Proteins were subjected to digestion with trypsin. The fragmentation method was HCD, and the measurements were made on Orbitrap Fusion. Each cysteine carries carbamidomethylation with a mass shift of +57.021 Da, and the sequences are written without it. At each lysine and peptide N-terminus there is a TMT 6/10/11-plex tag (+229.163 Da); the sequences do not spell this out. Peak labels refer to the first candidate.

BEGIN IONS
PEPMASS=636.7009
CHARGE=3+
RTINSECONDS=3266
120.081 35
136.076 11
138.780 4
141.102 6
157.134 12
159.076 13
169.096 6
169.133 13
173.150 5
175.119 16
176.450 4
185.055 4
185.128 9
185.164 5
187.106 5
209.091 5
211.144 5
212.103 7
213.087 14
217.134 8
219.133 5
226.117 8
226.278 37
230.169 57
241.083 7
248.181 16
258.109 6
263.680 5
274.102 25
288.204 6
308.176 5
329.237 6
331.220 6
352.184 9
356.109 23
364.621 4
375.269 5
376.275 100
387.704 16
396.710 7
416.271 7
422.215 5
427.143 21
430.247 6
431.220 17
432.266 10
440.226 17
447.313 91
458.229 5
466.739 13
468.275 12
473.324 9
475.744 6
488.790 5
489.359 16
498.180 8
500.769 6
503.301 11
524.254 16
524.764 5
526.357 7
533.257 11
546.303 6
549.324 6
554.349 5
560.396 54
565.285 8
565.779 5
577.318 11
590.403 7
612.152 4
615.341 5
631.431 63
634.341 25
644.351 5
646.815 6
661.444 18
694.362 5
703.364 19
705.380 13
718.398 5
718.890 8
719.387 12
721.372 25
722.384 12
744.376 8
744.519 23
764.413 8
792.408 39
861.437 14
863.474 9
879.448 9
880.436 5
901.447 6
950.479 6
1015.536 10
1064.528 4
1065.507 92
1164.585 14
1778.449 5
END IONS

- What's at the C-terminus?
  K (lysine).

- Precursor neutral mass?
  Multiplying (m/z − 1.00728) by 3 gives a neutral mass of 1907.081 Da.

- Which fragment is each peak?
  376.275 [y1], 447.313 [y2], 560.396 [y3], 631.431 [y4], 744.519 [y5], 329.237 [b1], 416.271 [b2], 503.301 [b3], 634.341 [b4], 721.372 [b5], 792.408 [b6], 879.448 [b7], 950.479 [b8], 1065.507 [b9], 1164.585 [b10], 703.364 [b5-H2O], 861.437 [b7-H2O], 764.413 [a6], 157.134 [LA-CO internal], 159.076 [SA internal], 185.128 [LA internal], 274.102 [SAD internal], 230.169 [whole tag]

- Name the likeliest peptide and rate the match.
  #1 VSSMSASADVLALAK (99%)

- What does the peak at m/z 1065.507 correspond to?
  The peak at m/z 1065.507 belongs to b9, i.e. the first 9 residues (VSSMSASAD), charge 1+.